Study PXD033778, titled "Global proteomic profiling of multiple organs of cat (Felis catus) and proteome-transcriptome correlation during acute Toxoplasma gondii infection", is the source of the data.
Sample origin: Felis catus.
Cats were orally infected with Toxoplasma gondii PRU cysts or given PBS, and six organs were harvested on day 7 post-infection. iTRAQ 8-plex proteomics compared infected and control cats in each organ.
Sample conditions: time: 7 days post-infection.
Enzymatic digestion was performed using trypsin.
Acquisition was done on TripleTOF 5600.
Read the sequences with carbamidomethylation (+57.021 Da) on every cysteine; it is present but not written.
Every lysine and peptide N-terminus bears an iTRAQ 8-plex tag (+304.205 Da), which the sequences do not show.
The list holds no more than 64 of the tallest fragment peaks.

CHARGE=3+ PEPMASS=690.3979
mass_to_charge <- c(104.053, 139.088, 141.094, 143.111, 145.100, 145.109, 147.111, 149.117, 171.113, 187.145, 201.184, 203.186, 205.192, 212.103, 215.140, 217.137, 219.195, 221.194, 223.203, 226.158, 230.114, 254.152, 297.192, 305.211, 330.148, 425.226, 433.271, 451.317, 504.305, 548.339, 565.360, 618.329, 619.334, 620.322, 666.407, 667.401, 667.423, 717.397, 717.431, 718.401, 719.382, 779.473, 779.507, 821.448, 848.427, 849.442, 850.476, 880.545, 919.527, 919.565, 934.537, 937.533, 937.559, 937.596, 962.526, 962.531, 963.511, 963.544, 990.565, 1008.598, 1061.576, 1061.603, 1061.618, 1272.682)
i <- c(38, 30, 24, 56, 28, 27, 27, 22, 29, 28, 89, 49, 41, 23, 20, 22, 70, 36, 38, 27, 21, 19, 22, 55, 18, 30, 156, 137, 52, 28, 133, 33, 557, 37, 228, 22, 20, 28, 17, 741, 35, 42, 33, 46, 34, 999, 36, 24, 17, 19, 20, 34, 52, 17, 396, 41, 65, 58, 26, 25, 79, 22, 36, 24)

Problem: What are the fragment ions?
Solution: y1 +K at 451.317, y2 +N at 565.360, y3 +T at 666.407, y5 +TL at 880.545, y6 +G at 937.559, y7 +A at 1008.598, b1 +Q at 433.271, b2 +A at 504.305, b3 +D at 619.334, b4 +V at 718.401, b5 +M at 849.442, b6 +I at 962.526, b7 +V at 1061.603, b10-H2O at 1272.682, a5 at 821.448, a6 at 934.537, int. VA at 171.113, int. TL-CO at 187.145, int. AGT-H2O at 212.103, int. TL at 215.140, int. AGT at 230.114, imm(M) at 104.053, intact tag at 305.211

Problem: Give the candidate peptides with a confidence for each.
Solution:
- QADVMIVAGTLTNK (very high)

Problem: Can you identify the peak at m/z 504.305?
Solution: m/z 504.305 is b2: the first 2 residues (QA), charge 1+.